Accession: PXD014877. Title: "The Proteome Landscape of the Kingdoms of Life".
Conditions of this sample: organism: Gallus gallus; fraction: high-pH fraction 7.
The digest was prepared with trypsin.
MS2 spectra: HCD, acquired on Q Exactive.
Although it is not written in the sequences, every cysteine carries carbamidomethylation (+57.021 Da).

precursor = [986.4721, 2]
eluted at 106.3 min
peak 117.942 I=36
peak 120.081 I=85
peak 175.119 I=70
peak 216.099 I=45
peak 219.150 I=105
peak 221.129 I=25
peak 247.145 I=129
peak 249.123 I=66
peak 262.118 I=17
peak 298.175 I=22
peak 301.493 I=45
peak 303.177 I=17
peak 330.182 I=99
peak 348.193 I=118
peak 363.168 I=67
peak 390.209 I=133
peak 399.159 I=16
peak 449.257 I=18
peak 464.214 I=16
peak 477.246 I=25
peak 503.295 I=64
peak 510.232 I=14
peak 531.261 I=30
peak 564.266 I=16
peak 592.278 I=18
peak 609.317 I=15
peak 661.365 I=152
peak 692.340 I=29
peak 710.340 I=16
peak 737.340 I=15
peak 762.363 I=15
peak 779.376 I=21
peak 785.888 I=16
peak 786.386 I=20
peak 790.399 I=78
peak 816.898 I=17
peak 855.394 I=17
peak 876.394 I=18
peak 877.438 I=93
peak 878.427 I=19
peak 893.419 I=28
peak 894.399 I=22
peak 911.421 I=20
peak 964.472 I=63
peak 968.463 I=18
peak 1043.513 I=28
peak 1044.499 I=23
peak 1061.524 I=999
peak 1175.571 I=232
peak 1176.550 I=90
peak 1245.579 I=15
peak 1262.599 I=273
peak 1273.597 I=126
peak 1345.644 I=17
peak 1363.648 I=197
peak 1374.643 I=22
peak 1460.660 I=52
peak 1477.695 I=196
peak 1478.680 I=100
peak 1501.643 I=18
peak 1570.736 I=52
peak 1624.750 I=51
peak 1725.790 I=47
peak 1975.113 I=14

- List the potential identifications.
  VFTFNTSNPSSEGTLSQR - 0.99

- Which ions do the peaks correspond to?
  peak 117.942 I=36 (?)
peak 120.081 I=85 (immonium F)
peak 175.119 I=70 (y1)
peak 216.099 I=45 (int. NT)
peak 219.150 I=105 (a2)
peak 221.129 I=25 (int. FT-28)
peak 247.145 I=129 (b2)
peak 249.123 I=66 (int. FT)
peak 262.118 I=17 (int. FN)
peak 298.175 I=22 (?)
peak 301.493 I=45 (?)
peak 303.177 I=17 (y2)
peak 330.182 I=99 (b3-18)
peak 348.193 I=118 (b3)
peak 363.168 I=67 (int. TFN)
peak 390.209 I=133 (y3)
peak 399.159 I=16 (?)
peak 449.257 I=18 (?)
peak 464.214 I=16 (int. TFNT)
peak 477.246 I=25 (b4-18)
peak 503.295 I=64 (y4)
peak 510.232 I=14 (int. FTFN)
peak 531.261 I=30 (y10^2)
peak 564.266 I=16 (?)
peak 592.278 I=18 (b5-17)
peak 609.317 I=15 (?)
peak 661.365 I=152 (y6)
peak 692.340 I=29 (b6-18)
peak 710.340 I=16 (b6)
peak 737.340 I=15 (?)
peak 762.363 I=15 (?)
peak 779.376 I=21 (b7-18)
peak 785.888 I=16 (?)
peak 786.386 I=20 (?)
peak 790.399 I=78 (y7)
peak 816.898 I=17 (?)
peak 855.394 I=17 (?)
peak 876.394 I=18 (?)
peak 877.438 I=93 (y8)
peak 878.427 I=19 (?)
peak 893.419 I=28 (b8-18)
peak 894.399 I=22 (b8-17)
peak 911.421 I=20 (b8)
peak 964.472 I=63 (y9)
peak 968.463 I=18 (?)
peak 1043.513 I=28 (y10-18)
peak 1044.499 I=23 (y10-17)
peak 1061.524 I=999 (y10)
peak 1175.571 I=232 (y11)
peak 1176.550 I=90 (?)
peak 1245.579 I=15 (y12-17)
peak 1262.599 I=273 (y12)
peak 1273.597 I=126 (?)
peak 1345.644 I=17 (y13-18)
peak 1363.648 I=197 (y13)
peak 1374.643 I=22 (?)
peak 1460.660 I=52 (y14-17)
peak 1477.695 I=196 (y14)
peak 1478.680 I=100 (?)
peak 1501.643 I=18 (?)
peak 1570.736 I=52 (?)
peak 1624.750 I=51 (y15)
peak 1725.790 I=47 (y16)
peak 1975.113 I=14 (?)

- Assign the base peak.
  The signal at m/z 1061.524 corresponds to y10, namely the last 10 residues (PSSEGTLSQR), charge 1+.

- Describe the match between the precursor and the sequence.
  The mass error is -1.9 ppm, as the calculated m/z is 986.4740.

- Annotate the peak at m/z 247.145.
  Peak m/z 247.145 -> b2: the first 2 residues (VF), charge 1+.

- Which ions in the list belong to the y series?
  y1, y2, y3, y4, y6, y7, y8, y9, y10, y11, y12, y13, y14, y15 and y16.